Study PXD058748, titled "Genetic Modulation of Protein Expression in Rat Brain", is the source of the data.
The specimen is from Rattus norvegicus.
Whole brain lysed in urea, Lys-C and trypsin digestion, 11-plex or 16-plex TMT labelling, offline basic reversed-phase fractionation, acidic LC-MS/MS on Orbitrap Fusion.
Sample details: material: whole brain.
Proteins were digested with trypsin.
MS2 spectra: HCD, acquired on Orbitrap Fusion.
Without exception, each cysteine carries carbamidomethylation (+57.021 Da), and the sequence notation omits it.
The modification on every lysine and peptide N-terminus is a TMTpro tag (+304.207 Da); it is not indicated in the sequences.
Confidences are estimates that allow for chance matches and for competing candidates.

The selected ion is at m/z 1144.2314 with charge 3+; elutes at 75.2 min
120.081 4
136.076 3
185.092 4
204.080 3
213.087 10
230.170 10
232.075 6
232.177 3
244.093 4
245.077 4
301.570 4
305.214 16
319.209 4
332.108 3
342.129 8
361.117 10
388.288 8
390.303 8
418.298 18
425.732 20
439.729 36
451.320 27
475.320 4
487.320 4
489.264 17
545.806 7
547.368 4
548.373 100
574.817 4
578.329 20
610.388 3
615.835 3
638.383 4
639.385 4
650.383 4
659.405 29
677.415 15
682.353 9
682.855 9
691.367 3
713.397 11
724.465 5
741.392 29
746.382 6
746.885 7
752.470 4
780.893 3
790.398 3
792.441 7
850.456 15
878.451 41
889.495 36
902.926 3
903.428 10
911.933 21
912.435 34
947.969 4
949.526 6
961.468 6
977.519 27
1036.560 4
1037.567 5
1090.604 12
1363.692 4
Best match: LCYHVLGTDQSEDVLCAEFPDEPK (high)
Formula: C138[13C]14H234N32[15N]4O49S2 | Precursor error: +0.2 ppm | Bonds covered: 16 of 23 | From protein: Prolyl endopeptidase (Prep, O70196) | Residues: 210-233 | Neutral mass: 3429.672 Da
Labelled peaks:
120.081: imm. F
136.076: imm. Y
185.092: int. PD-CO
204.080: int. CA-CO
213.087: int. PD
232.075: int. CA
244.093: int. DQ
245.077: int. ED
305.214: whole tag
332.108: int. SED
342.129: int. PDE
361.117: int. CAE
390.303: a1
418.298: b1
439.729: b4++
451.320: y1
489.264: b5++
545.806: b6++
548.373: y2
578.329: b2
615.835: b8-H2O++
659.405: y3-H2O
677.415: y3
682.353: b9++
682.855: b9++ isotope
713.397: a3
741.392: b3
746.382: b10++
746.885: b10++ isotope
780.893: b11-H2O++
792.441: y4
850.456: a4
878.451: b4
889.495: y5
902.926: b13-H2O++
903.428: b13-NH3++
911.933: b13++
912.435: b13++ isotope
949.526: a5
961.468: b14++
977.519: b5
1036.560: y6
1090.604: b6
1363.692: b9